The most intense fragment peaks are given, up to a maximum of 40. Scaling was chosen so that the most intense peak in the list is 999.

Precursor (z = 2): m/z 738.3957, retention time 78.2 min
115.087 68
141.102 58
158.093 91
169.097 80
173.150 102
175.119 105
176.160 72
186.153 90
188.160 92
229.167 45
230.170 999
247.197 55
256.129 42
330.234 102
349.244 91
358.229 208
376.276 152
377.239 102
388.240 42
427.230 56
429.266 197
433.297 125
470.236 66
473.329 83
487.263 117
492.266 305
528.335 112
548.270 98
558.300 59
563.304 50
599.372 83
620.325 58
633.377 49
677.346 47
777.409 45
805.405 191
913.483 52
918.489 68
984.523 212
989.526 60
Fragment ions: 175.119 y(1)+ | 487.263 y(5)+ | 558.300 y(6)+ | 913.483 y(10)+ | 984.523 y(11)+ | 377.239 b(1)+ | 492.266 b(2)+ | 563.304 b(3)+ | 620.325 b(4)+ | 677.346 b(5)+ | 805.405 b(6)+ | 918.489 b(7)+ | 989.526 b(8)+ | 158.093 y(1)-NH3+ | 470.236 y(5)-NH3+ | 349.244 a(1)+ | 777.409 a(6)+ | 256.129 int PAS | 230.170 tag ion
Possible peptides: {"(tmt)-FDAGGQIAPASGR": "99%"}
Modifications: a TMT 6/10/11-plex tag on the N-terminus
Calculated monoisotopic mass: 1474.7731 Da
Error: +2.5 ppm
Matched intensity: 58%
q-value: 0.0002
Measured neutral mass: 1474.777 Da
Residues whose order the peaks leave open: P9-G12

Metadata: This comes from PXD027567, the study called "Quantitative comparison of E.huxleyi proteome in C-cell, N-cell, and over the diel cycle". Taxonomy: Emiliania huxleyi. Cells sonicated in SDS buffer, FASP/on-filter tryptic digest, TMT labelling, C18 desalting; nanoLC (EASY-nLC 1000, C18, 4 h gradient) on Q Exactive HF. For digestion, trypsin was used. Data were collected with HCD fragmentation on Q Exactive HF.